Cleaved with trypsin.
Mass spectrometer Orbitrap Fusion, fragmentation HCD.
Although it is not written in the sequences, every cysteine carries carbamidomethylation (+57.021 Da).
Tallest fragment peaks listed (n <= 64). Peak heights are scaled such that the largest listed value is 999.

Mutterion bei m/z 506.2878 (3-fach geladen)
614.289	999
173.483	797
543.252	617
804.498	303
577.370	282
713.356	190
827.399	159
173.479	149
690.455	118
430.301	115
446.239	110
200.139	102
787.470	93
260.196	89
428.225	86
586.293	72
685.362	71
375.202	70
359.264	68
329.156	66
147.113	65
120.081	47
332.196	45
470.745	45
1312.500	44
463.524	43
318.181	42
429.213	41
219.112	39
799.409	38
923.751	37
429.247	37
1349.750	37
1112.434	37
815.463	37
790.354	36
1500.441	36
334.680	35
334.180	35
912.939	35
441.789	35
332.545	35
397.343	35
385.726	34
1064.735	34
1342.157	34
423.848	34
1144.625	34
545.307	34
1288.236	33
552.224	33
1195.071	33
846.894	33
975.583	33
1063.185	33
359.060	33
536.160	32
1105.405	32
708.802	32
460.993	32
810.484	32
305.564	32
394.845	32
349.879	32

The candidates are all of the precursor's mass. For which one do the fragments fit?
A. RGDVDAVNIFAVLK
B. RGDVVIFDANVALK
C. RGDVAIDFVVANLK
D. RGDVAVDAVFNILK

Answer: A

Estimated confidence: secure, 99%
Ions assigned:
Imm-F 120.081
y1 147.113
internal FA 219.112
y2 260.196
internal FAV 318.181
b3 329.156
internal IFA 332.196
y3 359.264
internal NIF 375.202
b4 428.225
y4 430.301
internal NIFA 446.239
b9++ 470.745
b5 543.252
y5 577.370
a6 586.293
b6 614.289
a7 685.362
y6 690.455
b7 713.356
y7-NH3 787.470
a8 799.409
y7 804.498
b8 827.399